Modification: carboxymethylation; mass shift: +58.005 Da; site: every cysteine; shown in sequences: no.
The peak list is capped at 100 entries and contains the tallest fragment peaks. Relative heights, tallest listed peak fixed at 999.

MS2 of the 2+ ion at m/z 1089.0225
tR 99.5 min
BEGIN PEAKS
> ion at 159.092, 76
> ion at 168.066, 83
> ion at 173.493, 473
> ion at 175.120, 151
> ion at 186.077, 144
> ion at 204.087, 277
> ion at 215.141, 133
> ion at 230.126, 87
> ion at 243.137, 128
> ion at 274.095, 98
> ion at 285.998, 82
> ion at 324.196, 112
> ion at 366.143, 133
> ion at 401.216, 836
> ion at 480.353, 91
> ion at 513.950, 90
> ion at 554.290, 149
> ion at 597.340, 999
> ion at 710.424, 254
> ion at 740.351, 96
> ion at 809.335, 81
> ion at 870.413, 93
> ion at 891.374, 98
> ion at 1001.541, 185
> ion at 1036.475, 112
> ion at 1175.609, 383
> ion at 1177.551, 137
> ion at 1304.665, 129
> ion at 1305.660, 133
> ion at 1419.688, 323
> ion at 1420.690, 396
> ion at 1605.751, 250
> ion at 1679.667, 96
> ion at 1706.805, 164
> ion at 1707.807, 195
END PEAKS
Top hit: EIVETWDESSGSFLPVPER
Match confidence: 0.99
Formula: C97H145N23O34
Theoretical neutral mass: 2176.0324 Da
Error: -0.9 ppm
Explained intensity: 69%
Bond coverage: 11 of 18
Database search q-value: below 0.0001
Taxon: Sus scrofa
Precursor neutral mass: 2176.030 Da
Residues the ladder does not order: E1-I2, V3-E4, G11-F13, P15-V16, P17-E18
Interpreted peaks: [(175.120, "y1"), (401.216, "y3"), (597.340, "y5"), (710.424, "y6"), (1001.541, "y9"), (1175.609, "y11"), (1304.665, "y12"), (1419.688, "y13"), (1605.751, "y14"), (1706.805, "y15"), (243.137, "b2"), (324.196, "b3-H2O"), (554.290, "b5-H2O"), (215.141, "a2"), (159.092, "Imm-W"), (1305.660, "y12 isotope"), (1420.690, "y13 isotope"), (1707.807, "y15 isotope")]

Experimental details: The sample is from Sus scrofa. Recorded for this sample: material: vocal fold; treatment: decellularized. Digestion enzyme: trypsin. MS used: Orbitrap Fusion.